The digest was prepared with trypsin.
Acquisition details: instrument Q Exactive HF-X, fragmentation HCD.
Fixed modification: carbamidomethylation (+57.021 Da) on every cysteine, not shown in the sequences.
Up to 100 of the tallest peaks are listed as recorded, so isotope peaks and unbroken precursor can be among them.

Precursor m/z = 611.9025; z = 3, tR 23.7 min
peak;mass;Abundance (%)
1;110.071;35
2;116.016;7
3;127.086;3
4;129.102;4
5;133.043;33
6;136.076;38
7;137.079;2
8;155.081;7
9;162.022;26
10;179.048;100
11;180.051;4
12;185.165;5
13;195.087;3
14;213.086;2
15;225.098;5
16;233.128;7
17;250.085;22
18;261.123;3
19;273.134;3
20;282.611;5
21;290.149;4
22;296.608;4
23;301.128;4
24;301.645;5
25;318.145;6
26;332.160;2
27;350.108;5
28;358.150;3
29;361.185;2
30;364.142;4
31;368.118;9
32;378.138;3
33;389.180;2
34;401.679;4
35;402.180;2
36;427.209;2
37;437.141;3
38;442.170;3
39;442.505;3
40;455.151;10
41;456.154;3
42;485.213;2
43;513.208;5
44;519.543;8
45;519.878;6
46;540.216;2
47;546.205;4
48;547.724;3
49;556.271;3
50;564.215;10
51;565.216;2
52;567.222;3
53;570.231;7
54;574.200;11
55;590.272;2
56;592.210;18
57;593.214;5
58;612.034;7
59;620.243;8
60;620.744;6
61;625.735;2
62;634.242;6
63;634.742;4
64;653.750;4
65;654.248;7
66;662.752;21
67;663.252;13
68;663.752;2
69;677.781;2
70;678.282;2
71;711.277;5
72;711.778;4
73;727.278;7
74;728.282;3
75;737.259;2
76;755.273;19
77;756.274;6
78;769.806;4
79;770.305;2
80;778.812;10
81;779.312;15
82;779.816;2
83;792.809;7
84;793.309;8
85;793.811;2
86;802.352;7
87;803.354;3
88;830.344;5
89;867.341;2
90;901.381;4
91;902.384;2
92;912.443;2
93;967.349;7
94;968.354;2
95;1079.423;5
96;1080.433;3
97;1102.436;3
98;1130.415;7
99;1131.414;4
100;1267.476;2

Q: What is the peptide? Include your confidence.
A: DDHSHYPDYHGPYAC (0.99)

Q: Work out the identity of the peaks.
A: 179.05 (y1) | 250.09 (y2) | 567.22 (y5) | 867.34 (y7) | 1079.42 (y9) | 540.22 (y9++) | 368.12 (b3) | 455.15 (b4) | 592.21 (b5) | 296.61 (b5++) | 755.27 (b6) | 378.14 (b6++) | 967.35 (b8) | 1130.42 (b9) | 1267.48 (b10) | 634.24 (b10++) | 662.75 (b11++) | 711.28 (b12++) | 792.81 (b13++) | 793.31 (y13-H2O++) | 350.11 (b3-H2O) | 437.14 (b4-H2O) | 574.20 (b5-H2O) | 737.26 (b6-H2O) | 653.75 (b11-H2O++) | 564.22 (a5) | 727.28 (a6) | 127.09 (GP-CO internal) | 155.08 (GP internal) | 195.09 (HG internal) | 213.09 (PD internal) | 225.10 (HS internal) | 233.13 (YP-CO internal) | 261.12 (YP internal) | 273.13 (HY-CO internal) | 301.13 (HY internal) | 318.15 (GPY internal) | 332.16 (PYA internal) | 358.15 (YHG internal) | 389.18 (GPYA internal) | 485.21 (SHYP internal) | 513.21 (HYPD internal) | 570.23 (PDYHG internal) | 110.07 (imm(H)) | 133.04 (imm(C(cam))) | 136.08 (imm(Y)) | 137.08 (imm(Y) isotope) | 180.05 (y1 isotope) | 456.15 (b4 isotope) | 565.22 (a5 isotope) | 593.21 (b5 isotope) | 634.74 (b10++ isotope) | 663.25 (b11++ isotope) | 663.75 (b11++ 2nd isotope) | 711.78 (b12++ isotope) | 728.28 (a6 isotope) | 756.27 (b6 isotope) | 793.81 (y13-H2O++ isotope) | 968.35 (b8 isotope) | 1080.43 (y9 isotope) | 1131.41 (b9 isotope)

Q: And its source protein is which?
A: Fetuin-B (hrg.L, A0A1L8G9Z5), residues 264 to 278 (other genes whose proteins hold it: 1).

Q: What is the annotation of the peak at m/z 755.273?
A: Assignment for m/z 755.273: b6, i.e. the first 6 residues (DDHSHY), charge 1+.

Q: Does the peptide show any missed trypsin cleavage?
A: No site was missed.